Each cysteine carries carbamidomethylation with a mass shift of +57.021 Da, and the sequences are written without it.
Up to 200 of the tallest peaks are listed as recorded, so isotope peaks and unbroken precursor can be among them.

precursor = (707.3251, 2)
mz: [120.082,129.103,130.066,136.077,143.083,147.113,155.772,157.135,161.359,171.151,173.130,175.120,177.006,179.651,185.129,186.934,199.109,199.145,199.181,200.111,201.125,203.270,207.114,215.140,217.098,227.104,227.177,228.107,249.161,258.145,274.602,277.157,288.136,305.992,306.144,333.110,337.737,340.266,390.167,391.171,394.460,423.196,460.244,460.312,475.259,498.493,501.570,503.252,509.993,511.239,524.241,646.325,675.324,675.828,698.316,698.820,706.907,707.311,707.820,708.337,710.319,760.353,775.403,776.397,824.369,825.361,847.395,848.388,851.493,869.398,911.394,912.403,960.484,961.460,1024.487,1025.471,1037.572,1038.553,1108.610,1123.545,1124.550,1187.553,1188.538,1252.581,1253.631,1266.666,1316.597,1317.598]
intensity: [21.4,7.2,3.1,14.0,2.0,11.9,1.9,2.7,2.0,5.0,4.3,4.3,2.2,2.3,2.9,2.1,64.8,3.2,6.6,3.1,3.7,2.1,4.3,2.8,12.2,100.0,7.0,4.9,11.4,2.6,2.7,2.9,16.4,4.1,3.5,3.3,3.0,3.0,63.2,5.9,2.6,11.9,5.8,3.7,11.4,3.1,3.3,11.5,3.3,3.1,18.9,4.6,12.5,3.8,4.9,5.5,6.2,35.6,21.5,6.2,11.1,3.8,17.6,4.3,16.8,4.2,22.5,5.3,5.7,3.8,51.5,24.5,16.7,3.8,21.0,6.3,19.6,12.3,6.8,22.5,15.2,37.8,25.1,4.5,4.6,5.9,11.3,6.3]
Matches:
- PEYLSNWTM[+15.9949]EK - 99%
Chemical formula: C63H92N14O21S
Monoisotopic mass: 1412.6282 Da
Intensity explained: 67%
Bond coverage: 9 of 10
From protein: Apoptosis-inducing factor 1, mitochondrial (AIFM1, O95831)
Location: 345-355
Organism: Homo sapiens
Order not shown by the fragments: M9-E10
Fragment assignments:
147.113  y1+
423.196  y3+
524.241  y4+
710.319  y5+
824.369  y6+
911.394  y7+
1024.487  y8+
1187.553  y9+
1316.597  y10+
227.104  b2+
390.167  b3+
503.252  b4+
129.103  y1-H2O+
258.145  y2-H2O+
460.244  y4-CH4SO+
646.325  y5-CH4SO+
847.395  y7-CH4SO+
960.484  y8-CH4SO+
1123.545  y9-CH4SO+
199.109  a2+
475.259  a4+
675.324  parent-CH4SO++
698.316  parent-H2O++
698.820  parent-NH3++
173.130  internal LS-CO
201.125  internal LS
249.161  internal YL-CO
277.157  internal YL
288.136  internal WT
136.077  imm(Y)
200.111  a2+ iso1
228.107  b2+ iso1
391.171  b3+ iso1
675.828  parent-CH4SO++ iso1
912.403  y7+ iso1
1124.550  y9-CH4SO+ iso1
1317.598  y10+ iso1

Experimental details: Sampled organism(s): Homo sapiens. Note that fragmentation was by HCD.